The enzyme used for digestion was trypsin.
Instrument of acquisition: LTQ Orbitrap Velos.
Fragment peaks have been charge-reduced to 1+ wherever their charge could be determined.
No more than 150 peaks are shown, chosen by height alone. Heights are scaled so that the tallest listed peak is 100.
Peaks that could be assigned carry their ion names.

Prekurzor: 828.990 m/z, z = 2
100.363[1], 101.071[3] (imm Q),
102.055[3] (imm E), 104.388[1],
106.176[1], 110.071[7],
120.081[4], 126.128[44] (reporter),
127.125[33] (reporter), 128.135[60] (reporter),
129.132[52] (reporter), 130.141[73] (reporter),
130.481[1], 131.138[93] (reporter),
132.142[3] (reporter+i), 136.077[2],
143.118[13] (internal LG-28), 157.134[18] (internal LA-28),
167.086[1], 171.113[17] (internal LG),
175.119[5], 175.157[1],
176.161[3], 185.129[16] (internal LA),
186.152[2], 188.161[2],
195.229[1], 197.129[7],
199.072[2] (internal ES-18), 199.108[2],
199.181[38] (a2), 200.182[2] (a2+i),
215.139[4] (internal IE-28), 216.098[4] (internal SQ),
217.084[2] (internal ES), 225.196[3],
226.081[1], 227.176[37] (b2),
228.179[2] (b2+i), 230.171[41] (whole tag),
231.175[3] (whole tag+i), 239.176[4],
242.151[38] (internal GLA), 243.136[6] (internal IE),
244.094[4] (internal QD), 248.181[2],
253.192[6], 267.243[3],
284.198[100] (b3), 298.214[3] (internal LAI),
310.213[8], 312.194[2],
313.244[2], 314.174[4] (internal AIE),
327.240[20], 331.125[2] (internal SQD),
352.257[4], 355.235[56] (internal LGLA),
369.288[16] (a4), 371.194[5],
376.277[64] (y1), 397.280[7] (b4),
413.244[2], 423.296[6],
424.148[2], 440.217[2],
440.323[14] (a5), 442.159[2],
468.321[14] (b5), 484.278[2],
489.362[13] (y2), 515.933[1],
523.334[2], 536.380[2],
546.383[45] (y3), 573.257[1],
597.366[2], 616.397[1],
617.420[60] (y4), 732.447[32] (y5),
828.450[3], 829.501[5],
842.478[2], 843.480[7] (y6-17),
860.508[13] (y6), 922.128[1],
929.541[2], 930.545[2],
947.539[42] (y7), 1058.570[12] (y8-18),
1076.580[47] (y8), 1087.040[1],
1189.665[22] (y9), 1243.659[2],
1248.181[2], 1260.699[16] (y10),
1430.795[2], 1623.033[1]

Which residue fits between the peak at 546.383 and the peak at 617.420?
A difference of 71.037 is observed; it matches alanine (A), residue mass 71.037.

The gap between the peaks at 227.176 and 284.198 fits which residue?
Difference 57.022, in line with glycine (G) (residue mass 57.021).

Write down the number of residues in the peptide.
It has 14 residues.

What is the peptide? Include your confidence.
  ILGLAIESQDAGIK[+229.1629] | firm

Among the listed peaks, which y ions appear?
y1, y2, y3, y4, y5, y6, y7, y8, y9 and y10.

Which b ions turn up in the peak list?
b2, b3, b4 and b5.

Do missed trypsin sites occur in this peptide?
No missed cleavages.

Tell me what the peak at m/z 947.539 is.
That's y7 at m/z 947.539, in other words the last 7 residues (SQDAGIK), charge 1+.